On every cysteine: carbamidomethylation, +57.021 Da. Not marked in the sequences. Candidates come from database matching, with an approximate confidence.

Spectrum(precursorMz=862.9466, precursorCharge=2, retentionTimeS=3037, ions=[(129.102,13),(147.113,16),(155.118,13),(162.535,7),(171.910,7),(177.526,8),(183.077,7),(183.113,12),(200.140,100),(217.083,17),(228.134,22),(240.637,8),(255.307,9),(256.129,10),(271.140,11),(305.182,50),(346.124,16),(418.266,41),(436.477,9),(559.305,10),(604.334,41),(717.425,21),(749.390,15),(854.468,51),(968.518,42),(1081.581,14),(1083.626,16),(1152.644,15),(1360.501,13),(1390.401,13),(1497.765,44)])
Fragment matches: 147.113 [y1 +K] | 305.182 [y3 +GT] | 418.266 [y4 +I] | 604.334 [y6 +GE] | 717.425 [y7 +L] | 854.468 [y8 +H] | 968.518 [y9 +N] | 1081.581 [y10 +L] | 1152.644 [y11 +A] | 1497.765 [y14 +SEE] | 749.390 [y14++] | 228.134 [b2 +NI] | 129.102 [y1-H2O] | 200.140 [a2] | 217.083 [internal SE] | 346.124 [internal SEE]
Proposed peptide: NISEEALNHLGEIGTK
ID confidence: secure
Competing matches: none in contention
Modified residues: none | Chemical formula: C73H121N21O27 | Theoretical neutral mass: 1723.8741 Da | Bond coverage: 10 of 15 | Source protein: RuvB-like 1 (RUVBL1, Q9Y265) | Species: Homo sapiens | Measured neutral mass: 1723.879 Da

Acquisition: The origin of the sample is Homo sapiens. Acquired with HCD fragmentation.